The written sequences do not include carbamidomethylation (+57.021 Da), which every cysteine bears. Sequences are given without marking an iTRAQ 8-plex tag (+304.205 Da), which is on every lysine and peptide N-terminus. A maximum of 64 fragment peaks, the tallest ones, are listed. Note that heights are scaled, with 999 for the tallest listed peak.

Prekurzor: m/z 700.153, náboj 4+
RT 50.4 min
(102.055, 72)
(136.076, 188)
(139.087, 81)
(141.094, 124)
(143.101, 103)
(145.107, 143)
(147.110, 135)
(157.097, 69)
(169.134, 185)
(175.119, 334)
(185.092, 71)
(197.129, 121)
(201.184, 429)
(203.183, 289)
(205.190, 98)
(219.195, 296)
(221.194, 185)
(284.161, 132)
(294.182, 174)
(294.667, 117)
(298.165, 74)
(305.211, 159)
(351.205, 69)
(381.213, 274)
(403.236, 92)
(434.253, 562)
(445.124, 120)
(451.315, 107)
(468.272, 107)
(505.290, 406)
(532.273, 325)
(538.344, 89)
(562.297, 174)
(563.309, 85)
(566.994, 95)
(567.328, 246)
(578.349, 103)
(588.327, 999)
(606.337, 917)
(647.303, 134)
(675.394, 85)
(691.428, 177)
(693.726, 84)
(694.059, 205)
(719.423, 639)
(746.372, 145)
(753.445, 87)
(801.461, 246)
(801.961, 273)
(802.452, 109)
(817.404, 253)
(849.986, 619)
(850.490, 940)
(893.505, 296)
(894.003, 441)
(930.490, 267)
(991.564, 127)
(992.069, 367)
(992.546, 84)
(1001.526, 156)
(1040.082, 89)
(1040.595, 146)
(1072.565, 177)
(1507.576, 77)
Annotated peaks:
- 175.12: y1
- 403.24: y3
- 532.27: y4
- 647.30: y5
- 746.37: y6
- 817.40: y7
- 930.49: y8
- 1001.53: y9
- 1072.57: y10
- 801.46: y12++
- 849.99: y13++
- 566.99: y13+++
- 893.51: y14++
- 991.56: y16++
- 1040.08: y17++
- 693.73: y17+++
- 434.25: b1
- 505.29: b2
- 606.34: b3
- 719.42: b4
- 588.33: b3-H2O
- 578.35: a3
- 691.43: a4
- 157.10: int SP-CO
- 169.13: int PV-CO
- 185.09: int SP
- 197.13: int PV
- 284.16: int PVS
- 294.18: int PPV
- 381.21: int PPVS
- 102.06: E immonium
- 305.21: intact tag
- 694.06: y17+++ isotope
- 801.96: y12++ isotope
- 802.45: y12++ 2nd isotope
- 850.49: y13++ isotope
- 894.00: y14++ isotope
- 1040.60: y17++ isotope
Match: EATLPPVSPPKAALAVDEVER (prob. 99%)
Molecular formula: C111[13C]14H209N31[15N]2O38; Theoretical neutral mass: 2796.5847 Da; Explained intensity: 73%; Bond coverage: 17 of 20; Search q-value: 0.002; Precursor neutral mass: 2796.583 Da; Stretches of unproven order: P6-V7, P10-K11, V19-E20

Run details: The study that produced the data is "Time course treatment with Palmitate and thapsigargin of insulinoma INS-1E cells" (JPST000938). Origin (species): Rattus rattus. Conditions of this sample: material: INS-1E insulinoma cells; strain: INS-1E. Enzyme: trypsin. Mass spectrometer LTQ Orbitrap Velos, fragmentation HCD.